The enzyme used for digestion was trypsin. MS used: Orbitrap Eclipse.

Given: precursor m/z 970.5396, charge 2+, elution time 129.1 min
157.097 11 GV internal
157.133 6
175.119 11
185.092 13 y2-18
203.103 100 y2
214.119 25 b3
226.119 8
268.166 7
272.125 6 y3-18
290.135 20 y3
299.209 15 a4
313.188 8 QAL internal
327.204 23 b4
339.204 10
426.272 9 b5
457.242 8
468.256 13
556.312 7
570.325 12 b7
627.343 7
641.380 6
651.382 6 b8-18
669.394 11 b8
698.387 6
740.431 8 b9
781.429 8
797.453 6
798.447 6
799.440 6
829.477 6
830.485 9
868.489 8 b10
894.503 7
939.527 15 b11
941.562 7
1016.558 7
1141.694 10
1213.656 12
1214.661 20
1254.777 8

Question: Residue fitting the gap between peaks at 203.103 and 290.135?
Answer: The interval measures 87.032 and matches serine (S), residue mass 87.032.

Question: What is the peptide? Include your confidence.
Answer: AAAIVSGVAQALATIEALSPS - very high, 99%

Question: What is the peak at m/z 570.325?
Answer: m/z 570.325 is due to b7, that is, the first 7 residues (AAAIVSG), charge 1+.